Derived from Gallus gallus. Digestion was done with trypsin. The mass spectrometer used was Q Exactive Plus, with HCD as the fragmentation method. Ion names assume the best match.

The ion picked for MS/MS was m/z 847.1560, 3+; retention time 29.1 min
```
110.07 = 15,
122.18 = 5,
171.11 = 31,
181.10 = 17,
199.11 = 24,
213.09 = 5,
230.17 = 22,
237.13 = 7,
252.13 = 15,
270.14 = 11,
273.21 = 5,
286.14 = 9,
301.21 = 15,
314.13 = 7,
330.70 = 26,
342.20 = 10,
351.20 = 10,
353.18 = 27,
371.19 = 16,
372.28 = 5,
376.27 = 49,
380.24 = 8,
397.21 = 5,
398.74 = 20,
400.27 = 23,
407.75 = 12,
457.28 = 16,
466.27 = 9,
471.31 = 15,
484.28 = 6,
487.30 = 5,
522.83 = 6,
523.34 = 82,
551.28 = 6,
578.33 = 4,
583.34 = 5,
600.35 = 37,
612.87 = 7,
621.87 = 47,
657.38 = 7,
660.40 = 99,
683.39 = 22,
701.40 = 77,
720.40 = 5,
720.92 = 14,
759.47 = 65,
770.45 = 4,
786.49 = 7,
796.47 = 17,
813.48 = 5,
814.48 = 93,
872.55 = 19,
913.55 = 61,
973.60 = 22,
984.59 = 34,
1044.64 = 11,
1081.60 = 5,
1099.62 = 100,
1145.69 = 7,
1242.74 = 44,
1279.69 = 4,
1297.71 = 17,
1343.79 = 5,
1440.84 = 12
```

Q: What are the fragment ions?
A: 376.27 is y1 +K(tmt), 523.34 is y2 +F, 660.40 is y3 +H, 330.70 is y3^2, 759.47 is y4 +V, 380.24 is y4^2, 872.55 is y5 +I, 973.60 is y6 +T, 487.30 is y6^2, 1044.64 is y7 +A, 522.83 is y7^2, 1145.69 is y8 +T, 1242.74 is y9 +P, 621.87 is y9^2, 1343.79 is y10 +T, 1440.84 is y11 +P, 720.92 is y11^2, 301.21 is b1 +(tmt)-A, 400.27 is b2 +V, 471.31 is b3 +A, 600.35 is b4 +E, 701.40 is b5 +T, 814.48 is b6 +L, 913.55 is b7 +V, 984.59 is b8 +A, 1099.62 is b9 +D, 1297.71 is b11 +PT, 612.87 is y9-18^2, 683.39 is b5-18, 796.47 is b6-18, 1081.60 is b9-18, 273.21 is a1, 372.28 is a2, 786.49 is a6, 171.11 is int. VA, 181.10 is int. PT-18, 199.11 is int. PT, 213.09 is int. DP, 237.13 is int. VH, 252.13 is int. PTA-18, 270.14 is int. PTA, 286.14 is int. VAD, 314.13 is int. DPT, 371.19 is int. TPTA, 397.21 is int. PTPT, 484.28 is int. PTATI, 583.34 is int. PTATIV, 110.07 is immonium H, 230.17 is whole tag

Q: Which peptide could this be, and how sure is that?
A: (tmt)-AVAETLVADPTPTATIVHFK(tmt), probability 99%

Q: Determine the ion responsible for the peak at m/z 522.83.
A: m/z: 522.83 | Ion: y7^2 | Description: the last 7 residues (ATIVHFK), charge 2+

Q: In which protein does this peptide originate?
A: Tensin-1 (TNS1, Q04205), residues 1630 to 1649; it is shared, with other genes numbering 5.

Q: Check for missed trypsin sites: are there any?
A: No, none.

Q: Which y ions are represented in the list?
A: y1, y2, y3, y4, y5, y6, y7, y8, y9, y10 and y11.